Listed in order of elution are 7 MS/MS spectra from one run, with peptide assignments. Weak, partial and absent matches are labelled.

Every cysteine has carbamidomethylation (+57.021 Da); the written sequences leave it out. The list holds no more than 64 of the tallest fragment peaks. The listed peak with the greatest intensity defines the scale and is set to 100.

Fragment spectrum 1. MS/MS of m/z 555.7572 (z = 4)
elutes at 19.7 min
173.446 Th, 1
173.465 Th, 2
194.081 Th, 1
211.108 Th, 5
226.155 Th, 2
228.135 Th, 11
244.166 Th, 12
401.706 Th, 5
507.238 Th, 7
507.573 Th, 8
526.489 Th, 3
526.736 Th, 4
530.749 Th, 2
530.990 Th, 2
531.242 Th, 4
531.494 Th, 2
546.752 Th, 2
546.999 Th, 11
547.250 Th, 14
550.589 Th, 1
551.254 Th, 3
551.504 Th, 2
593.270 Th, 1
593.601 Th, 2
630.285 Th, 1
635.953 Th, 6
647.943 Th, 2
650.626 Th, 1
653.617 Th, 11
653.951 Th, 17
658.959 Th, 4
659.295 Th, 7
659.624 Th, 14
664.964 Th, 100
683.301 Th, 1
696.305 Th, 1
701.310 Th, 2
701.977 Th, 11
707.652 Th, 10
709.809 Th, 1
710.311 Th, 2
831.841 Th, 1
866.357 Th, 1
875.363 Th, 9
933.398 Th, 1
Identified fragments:
* 244.166 = y2
* 401.706 = y7++
* 530.749 = y9++
* 507.238 = y13+++
* 593.270 = y15+++
* 635.953 = y16+++
* 664.964 = y17+++
* 707.652 = y18+++
* 530.990 = y18++++
* 228.135 = b2
* 701.310 = b6
* 709.809 = b12++
* 659.624 = b17+++
* 226.155 = y2-H2O
* 211.108 = b2-NH3
* 683.301 = b6-H2O
* 551.254 = precursor-H2O++++
* 551.504 = precursor-NH3++++
* 507.573 = y13+++ iso1
* 531.242 = y18++++ iso1
* 531.494 = y18++++ iso2
* 593.601 = y15+++ iso1
* 710.311 = b12++ iso1
Shortlist:
- VQSQEETRSDEEDRASEPK: probable
Modifications: none
Precursor mass error: +2.6 ppm
From protein: Zinc finger CCCH domain-containing protein 18 (Zc3h18, Q0P678)

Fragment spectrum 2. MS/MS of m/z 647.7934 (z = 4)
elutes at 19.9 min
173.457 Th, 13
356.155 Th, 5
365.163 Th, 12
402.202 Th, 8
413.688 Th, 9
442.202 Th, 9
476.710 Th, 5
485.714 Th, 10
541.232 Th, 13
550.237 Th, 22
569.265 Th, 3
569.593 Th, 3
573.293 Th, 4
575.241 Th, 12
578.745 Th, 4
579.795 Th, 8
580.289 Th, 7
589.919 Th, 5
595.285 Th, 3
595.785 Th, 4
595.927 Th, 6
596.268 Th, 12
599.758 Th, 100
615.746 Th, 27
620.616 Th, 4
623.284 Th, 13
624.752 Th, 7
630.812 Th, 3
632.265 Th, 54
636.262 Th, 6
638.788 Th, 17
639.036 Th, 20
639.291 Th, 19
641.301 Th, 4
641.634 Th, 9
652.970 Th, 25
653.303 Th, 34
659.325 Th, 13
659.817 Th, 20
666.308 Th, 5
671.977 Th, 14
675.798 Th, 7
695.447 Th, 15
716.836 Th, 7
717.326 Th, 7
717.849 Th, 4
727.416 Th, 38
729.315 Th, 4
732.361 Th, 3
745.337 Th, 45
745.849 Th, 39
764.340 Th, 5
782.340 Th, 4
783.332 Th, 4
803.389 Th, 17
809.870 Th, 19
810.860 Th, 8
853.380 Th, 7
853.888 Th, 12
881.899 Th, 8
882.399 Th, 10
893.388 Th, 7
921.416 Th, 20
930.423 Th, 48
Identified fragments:
* 803.389 = y9
* 402.202 = y9++
* 630.812 = y14++
* 659.325 = y15++
* 716.836 = y16++
* 745.337 = y17++
* 809.870 = y18++
* 853.380 = y19++
* 569.265 = y19+++
* 881.899 = y20++
* 930.423 = y21++
* 620.616 = y21+++
* 652.970 = y22+++
* 671.977 = y23+++
* 575.241 = b5
* 632.265 = b6
* 729.315 = b7
* 365.163 = b7++
* 413.688 = b8++
* 442.202 = b9++
* 485.714 = b10++
* 550.237 = b11++
* 578.745 = b12++
* 636.262 = b13++
* 893.388 = b19++
* 595.927 = b19+++
* 921.416 = y21-H2O++
* 356.155 = b7-H2O++
* 476.710 = b10-H2O++
* 541.232 = b11-H2O++
* 653.303 = y22+++ iso1
* 853.888 = y19++ iso1
* 882.399 = y20++ iso1
Shortlist:
- RDSSEGPPGSEGDGGGQSKPSSGGGVDK: probable
Modifications: none
Precursor mass error: +2.4 ppm
From protein: SNF-related serine/threonine-protein kinase (Snrk, Q8VDU5)

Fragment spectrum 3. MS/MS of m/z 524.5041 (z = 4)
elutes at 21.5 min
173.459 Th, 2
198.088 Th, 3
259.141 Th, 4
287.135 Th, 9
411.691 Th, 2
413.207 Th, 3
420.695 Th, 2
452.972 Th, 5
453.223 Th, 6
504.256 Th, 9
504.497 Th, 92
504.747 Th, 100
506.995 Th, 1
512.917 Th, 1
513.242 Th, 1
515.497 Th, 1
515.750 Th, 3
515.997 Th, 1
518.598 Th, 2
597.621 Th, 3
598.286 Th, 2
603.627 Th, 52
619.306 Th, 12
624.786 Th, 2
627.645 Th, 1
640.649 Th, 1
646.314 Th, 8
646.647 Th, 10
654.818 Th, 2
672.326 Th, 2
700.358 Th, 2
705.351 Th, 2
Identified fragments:
* 619.306 = y12++
* 413.207 = y12+++
* 705.351 = y14++
* 603.627 = y19+++
* 646.314 = y21+++
* 287.135 = b4
* 198.088 = b3-H2O
* 259.141 = a4
* 646.647 = y21+++ iso1
Shortlist:
- ASGAPSGSATAPAERGGDGVHSR: possible

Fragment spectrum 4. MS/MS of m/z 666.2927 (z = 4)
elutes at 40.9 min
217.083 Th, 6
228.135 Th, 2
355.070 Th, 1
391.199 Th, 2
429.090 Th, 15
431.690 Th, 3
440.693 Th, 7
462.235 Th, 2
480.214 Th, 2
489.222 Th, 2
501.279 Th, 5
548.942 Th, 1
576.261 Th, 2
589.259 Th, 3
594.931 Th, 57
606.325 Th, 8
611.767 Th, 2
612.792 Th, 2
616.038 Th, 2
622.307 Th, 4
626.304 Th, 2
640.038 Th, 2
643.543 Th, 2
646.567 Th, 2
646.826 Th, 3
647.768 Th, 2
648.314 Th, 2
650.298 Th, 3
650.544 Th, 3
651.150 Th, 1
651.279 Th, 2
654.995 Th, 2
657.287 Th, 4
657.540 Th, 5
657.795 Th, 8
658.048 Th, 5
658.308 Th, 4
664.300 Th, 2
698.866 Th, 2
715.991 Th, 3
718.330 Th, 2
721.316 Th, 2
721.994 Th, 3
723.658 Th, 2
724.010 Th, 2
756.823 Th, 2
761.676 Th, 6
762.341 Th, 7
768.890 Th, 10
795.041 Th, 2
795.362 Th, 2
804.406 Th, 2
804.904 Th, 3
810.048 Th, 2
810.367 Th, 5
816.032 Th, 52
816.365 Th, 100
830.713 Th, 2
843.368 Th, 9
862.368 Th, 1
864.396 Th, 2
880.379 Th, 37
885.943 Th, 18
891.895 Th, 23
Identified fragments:
* 658.308 = y6
* 657.287 = y11++
* 721.316 = y12++
* 843.368 = y14++
* 891.895 = y15++
* 594.931 = y15+++
* 761.676 = y19+++
* 816.032 = y20+++
* 217.083 = b2
* 651.279 = b5
* 880.379 = b7
* 440.693 = b7++
* 489.222 = b8++
* 756.823 = b12++
* 862.368 = b7-H2O
* 431.690 = b7-H2O++
* 480.214 = b8-H2O++
* 650.298 = precursor-CH4SO++++
* 650.544 = precursor-CH4SO++++ iso1
* 816.365 = y20+++ iso1
Shortlist:
- SEYDRTQPPM(+15.99)QYYNSQGDTTHK: probable
Modifications: oxidation on M10
Precursor mass error: +0.6 ppm
From protein: Plakophilin-4 (Pkp4, Q68FH0)

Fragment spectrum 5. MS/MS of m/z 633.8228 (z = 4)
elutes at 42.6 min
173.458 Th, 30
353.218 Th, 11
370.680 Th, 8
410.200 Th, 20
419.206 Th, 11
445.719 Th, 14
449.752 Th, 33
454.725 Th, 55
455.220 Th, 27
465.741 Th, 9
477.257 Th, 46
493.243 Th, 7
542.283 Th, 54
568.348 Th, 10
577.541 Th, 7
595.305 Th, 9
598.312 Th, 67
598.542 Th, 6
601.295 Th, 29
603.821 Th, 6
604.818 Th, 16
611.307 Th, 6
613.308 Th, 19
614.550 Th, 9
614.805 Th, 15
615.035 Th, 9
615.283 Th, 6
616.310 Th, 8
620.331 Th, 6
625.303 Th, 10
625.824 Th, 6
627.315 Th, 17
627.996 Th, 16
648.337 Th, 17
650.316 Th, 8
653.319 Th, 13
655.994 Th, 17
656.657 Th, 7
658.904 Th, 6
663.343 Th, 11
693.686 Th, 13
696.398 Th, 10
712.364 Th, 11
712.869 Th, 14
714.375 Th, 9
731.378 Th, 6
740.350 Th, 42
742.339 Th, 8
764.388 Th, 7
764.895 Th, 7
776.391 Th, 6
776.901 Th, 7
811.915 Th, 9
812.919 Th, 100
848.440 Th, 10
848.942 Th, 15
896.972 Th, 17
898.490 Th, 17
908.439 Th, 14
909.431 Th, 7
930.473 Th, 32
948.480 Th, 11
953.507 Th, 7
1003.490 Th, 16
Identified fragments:
* 620.331 = y7
* 948.480 = y11
* 764.388 = y17++
* 812.919 = y18++
* 542.283 = y18+++
* 848.440 = y19++
* 896.972 = y20++
* 598.312 = y20+++
* 653.319 = b6
* 740.350 = b7
* 370.680 = b7++
* 419.206 = b8++
* 908.439 = b9
* 454.725 = b9++
* 930.473 = y11-H2O
* 465.741 = y11-H2O++
* 410.200 = b8-H2O++
* 445.719 = b9-H2O++
* 764.895 = y17++ iso1
* 848.942 = y19++ iso1
Shortlist:
- RCAPPASPAPPVNPATADAAGSGSGKK: probable
Modifications: only the fixed ones
Precursor mass error: +2.8 ppm
From protein: Phostensin (Ppp1r18, Q8BQ30)

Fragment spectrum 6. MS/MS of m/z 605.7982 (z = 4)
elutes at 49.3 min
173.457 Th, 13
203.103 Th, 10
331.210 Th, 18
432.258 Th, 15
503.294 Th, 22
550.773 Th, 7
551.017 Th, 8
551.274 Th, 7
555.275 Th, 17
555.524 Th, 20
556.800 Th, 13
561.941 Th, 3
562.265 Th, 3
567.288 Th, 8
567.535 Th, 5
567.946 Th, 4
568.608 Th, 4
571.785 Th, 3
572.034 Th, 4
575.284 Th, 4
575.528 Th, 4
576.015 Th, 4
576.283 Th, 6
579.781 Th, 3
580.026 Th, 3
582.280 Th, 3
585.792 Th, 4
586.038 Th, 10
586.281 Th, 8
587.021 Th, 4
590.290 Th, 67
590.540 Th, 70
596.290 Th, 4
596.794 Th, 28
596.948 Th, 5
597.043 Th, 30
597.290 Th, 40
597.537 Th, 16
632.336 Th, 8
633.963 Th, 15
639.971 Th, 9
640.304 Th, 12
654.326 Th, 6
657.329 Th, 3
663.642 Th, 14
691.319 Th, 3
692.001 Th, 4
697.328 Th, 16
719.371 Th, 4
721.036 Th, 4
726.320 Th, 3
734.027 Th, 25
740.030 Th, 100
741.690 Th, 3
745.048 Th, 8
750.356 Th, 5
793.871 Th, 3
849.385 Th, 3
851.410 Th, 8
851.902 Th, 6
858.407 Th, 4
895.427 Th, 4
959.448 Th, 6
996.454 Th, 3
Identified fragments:
* 331.210 = y3
* 432.258 = y4
* 503.294 = y5
* 632.336 = y6
* 719.371 = y7
* 740.030 = y20+++
* 555.275 = y20++++
* 203.103 = b2
* 851.410 = b15++
* 567.946 = b15+++
* 596.948 = b16+++
* 959.448 = b17++
* 639.971 = b17+++
* 663.642 = b18+++
* 697.328 = b19+++
* 555.524 = y20++++ iso1
* 640.304 = b17+++ iso1
Shortlist:
- TTPSDVERDRTSLNESEATGVR: probable
Modifications: none
Precursor mass error: +2.5 ppm
From protein: StAR-related lipid transfer protein 13 (Stard13, Q923Q2)

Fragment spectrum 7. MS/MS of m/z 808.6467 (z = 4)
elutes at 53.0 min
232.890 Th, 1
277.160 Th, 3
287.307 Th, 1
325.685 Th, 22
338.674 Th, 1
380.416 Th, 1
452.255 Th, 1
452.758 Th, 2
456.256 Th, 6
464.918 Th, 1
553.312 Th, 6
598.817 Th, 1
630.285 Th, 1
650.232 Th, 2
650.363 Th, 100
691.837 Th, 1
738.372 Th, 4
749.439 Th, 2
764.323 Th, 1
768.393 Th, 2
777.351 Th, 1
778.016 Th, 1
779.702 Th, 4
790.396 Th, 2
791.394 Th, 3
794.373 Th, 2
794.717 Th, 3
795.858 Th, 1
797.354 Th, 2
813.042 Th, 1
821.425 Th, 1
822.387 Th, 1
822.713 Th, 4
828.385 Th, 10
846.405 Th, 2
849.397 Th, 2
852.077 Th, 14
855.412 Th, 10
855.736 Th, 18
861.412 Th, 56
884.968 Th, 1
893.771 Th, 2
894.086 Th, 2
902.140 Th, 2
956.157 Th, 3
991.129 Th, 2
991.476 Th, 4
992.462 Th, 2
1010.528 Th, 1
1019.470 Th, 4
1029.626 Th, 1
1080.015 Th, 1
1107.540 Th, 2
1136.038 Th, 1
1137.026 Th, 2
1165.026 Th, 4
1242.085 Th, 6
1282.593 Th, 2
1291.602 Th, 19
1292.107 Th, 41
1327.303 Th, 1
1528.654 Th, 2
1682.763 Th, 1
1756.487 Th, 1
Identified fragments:
* 456.256 = y4
* 553.312 = y5
* 277.160 = y5++
* 650.363 = y6
* 325.685 = y6++
* 749.439 = y7
* 452.255 = y9++
* 738.372 = y23+++
* 790.396 = y24+++
* 991.129 = y29+++
* 1019.470 = b8
* 1165.026 = b22++
* 1242.085 = b24++
* 828.385 = b24+++
* 1291.602 = b25++
* 861.412 = b25+++
* 893.771 = b26+++
* 1282.593 = b25-H2O++
* 991.476 = a8
* 1292.107 = b25++ iso1
Shortlist:
- FLENCQARPPPAGTRGSSTEDGPGVPPPSPR: probable
Modifications: only the fixed ones
Precursor mass error: +1.5 ppm
From protein: SH3 and multiple ankyrin repeat domains protein 1 (Shank1, D3YZU1)

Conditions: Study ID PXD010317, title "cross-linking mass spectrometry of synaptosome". Derived from Mus musculus. Conditions of this sample: run type: fraction series; strain: C57BL/6; material: cerebellum; extract: synaptosome fraction; treatment: DSSO cross-linking; fraction: SCX fraction 17. Protease for the digest: trypsin. Mass spectrometer LTQ Orbitrap Elite, fragmentation CID.